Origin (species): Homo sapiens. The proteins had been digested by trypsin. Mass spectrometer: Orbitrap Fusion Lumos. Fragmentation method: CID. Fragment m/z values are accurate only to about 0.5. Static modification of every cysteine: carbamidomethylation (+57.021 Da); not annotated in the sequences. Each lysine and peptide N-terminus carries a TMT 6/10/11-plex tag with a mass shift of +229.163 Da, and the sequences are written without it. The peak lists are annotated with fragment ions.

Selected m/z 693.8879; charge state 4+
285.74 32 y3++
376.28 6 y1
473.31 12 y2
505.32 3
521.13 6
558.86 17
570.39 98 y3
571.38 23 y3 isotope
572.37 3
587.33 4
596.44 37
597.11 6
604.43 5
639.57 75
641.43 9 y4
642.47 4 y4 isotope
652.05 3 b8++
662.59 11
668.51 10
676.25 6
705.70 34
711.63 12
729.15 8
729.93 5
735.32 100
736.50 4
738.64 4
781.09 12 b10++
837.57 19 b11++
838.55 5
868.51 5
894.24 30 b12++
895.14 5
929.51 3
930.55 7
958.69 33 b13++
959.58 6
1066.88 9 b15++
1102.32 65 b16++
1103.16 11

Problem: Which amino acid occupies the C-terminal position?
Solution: K, lysine.

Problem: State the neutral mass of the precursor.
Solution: 2771.522 Da, i.e. (m/z − 1.00728) × 4.

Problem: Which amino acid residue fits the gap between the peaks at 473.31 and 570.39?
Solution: The distance between the peaks is 97.08, which fits the residue mass of proline (P), 97.05.

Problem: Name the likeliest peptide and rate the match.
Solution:
1) MEEAVGKVEELIESEAPPK [99%]

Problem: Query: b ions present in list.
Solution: b8, b10, b11, b12, b13, b15 and b16.